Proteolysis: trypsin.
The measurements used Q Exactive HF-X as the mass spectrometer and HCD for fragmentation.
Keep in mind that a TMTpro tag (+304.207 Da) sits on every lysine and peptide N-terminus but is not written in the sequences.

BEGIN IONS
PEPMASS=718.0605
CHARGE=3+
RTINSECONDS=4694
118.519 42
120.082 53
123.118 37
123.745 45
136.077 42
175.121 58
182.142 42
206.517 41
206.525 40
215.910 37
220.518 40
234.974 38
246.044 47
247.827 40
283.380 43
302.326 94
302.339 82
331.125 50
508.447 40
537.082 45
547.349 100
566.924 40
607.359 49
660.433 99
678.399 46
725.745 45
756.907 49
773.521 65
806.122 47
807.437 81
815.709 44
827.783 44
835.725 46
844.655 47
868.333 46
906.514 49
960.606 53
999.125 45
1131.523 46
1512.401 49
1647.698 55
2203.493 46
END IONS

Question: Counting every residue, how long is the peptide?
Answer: The peptide has 16 residues.

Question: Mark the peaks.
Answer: 175.121 = y1+, 607.359 = y5+, 678.399 = y6+, 807.437 = y7+, 906.514 = y8+, 547.349 = b2+, 660.433 = b3+, 773.521 = b4+, 136.077 = imm Y

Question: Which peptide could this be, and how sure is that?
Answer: LEIINEDDVEAYVGLR, near certain, 99%

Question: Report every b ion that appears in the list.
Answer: b2, b3 and b4.